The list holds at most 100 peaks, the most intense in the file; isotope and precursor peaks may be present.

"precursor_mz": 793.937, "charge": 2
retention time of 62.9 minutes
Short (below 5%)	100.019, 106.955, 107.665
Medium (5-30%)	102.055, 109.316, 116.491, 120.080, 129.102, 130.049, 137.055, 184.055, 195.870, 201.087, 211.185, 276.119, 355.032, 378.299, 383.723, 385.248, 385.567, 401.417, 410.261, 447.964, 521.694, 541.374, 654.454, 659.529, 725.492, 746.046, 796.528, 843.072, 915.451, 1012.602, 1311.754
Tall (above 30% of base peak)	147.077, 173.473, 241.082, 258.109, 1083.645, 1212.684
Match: KIVSLLAASEAEVEQ
Reliability: 99%
Runners-up: n/a
Modifications: none
Matched intensity: 57%
Bond coverage: 9 of 14
From protein: Legumain (LGMN, Q99538)
Species: Homo sapiens
Observed mass: 1585.859 Da
Order not shown by the fragments: K1-L5, S9-E10
Interpreted peaks: 147.08 (y1+), 276.12 (y2+), 541.37 (b5+), 654.45 (b6+), 725.49 (b7+), 796.53 (b8+), 1012.60 (b10+), 1083.65 (b11+), 1212.68 (b12+), 1311.75 (b13+), 130.05 (y1-NH3+), 258.11 (y2-H2O+), 201.09 (internal EA), 102.06 (immonium E)

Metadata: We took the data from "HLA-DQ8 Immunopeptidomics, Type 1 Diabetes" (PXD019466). The specimen is from Homo sapiens. Sample conditions: material: B lymphoblastoid cells (EBV-transformed), HLA-DQ8 immunopurified peptides; extract: anti-HLA-DQ immunoaffinity, acid elution. The experiment did not involve protease digestion of the sample. Analysis was carried out on Orbitrap Fusion.